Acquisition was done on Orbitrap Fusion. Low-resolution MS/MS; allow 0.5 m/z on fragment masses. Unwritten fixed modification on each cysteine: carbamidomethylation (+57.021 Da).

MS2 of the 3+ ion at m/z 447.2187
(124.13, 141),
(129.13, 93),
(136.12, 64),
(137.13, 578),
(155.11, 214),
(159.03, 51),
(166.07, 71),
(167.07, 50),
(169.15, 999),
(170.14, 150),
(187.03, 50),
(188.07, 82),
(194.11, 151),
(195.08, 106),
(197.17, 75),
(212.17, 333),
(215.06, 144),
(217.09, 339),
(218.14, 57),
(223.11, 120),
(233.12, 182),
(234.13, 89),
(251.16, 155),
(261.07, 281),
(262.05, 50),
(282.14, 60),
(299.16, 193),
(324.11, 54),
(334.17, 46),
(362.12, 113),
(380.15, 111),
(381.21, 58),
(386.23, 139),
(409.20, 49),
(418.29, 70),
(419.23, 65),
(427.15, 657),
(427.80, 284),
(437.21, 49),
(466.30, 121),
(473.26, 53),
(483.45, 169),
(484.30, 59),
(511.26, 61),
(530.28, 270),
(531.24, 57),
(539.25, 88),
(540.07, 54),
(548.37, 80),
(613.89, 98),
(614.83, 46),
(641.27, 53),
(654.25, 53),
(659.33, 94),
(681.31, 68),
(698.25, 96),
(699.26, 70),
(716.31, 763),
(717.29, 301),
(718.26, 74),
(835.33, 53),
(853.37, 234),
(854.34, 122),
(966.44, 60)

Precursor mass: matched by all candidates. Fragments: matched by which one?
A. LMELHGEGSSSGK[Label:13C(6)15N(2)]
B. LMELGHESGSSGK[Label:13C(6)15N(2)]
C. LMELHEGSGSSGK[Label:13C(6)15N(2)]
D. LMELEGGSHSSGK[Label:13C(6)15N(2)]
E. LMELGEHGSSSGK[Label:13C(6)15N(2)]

Option A.

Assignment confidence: 0.99
What each peak is:
y8 716.31
y9++ 427.15
y1-H2O 137.13
a2 217.09
y2 212.17
y8 13C 717.29
y6 530.28
y9 853.37
y1 155.11
y3 299.16
y2-H2O or y4++ 194.11
y4 386.23
y9 13C 854.34
y12++ 613.89
y7 659.33
y11-H2O++ 539.25
y11++ 548.37
y9-H2O++ 418.29
b6 681.31
y3-NH3 282.14
y10 966.44
y6 13C 531.24
y7-H2O 641.27
y9-H2O 835.33
y5 473.26